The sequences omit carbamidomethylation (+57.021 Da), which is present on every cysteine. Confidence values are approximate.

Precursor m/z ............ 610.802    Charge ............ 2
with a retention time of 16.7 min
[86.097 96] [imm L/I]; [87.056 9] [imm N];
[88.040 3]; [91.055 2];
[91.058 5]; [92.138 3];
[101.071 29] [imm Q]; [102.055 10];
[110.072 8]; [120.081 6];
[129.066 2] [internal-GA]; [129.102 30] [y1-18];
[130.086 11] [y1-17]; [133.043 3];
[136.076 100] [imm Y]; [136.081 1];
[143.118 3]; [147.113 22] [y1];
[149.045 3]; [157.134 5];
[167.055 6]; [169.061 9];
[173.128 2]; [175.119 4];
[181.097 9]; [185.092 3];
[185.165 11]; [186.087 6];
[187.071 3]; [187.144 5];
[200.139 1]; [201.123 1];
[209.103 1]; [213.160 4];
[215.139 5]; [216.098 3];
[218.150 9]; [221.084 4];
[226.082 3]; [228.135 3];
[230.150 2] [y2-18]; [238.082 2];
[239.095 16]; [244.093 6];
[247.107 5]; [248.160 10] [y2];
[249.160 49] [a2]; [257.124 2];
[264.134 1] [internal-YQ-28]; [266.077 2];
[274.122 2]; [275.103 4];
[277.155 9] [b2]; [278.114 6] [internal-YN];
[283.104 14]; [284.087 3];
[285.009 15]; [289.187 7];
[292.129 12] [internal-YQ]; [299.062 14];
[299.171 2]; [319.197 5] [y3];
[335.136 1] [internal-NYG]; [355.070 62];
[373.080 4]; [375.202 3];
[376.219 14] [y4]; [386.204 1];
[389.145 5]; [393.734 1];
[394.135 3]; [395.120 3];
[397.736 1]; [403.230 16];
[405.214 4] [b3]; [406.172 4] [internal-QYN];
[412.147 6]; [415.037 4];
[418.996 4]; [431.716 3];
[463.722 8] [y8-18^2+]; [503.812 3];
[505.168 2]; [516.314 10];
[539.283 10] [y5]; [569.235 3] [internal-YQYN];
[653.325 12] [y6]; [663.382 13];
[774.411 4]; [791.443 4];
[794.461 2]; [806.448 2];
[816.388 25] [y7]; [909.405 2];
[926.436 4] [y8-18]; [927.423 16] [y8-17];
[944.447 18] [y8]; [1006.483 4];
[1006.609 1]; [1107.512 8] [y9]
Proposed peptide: IYQYNYGATK (prob. 99%)
Chemical formula: C57H81N13O17
Calculated monoisotopic mass: 1219.5873 Da
Intensity explained: 56%
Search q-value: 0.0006
Protein: Bifunctional enzyme Fae/Hps (fae-hps, O27518)
Organism: Methanothermobacter thermautotrophicus
Order not fixed by the main ion series: none

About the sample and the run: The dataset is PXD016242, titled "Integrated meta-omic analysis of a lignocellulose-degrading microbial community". Recorded for this sample: organism: SEM1b microbial consortium (Ruminiclostridium thermocellum, Coprothermobacter proteolyticus, Methanothermobacter thermautotrophicus and others); material: cells from culture; medium: spruce cellulose medium; time: 38 h. The protease here was trypsin. Run on Q Exactive, fragmented with HCD.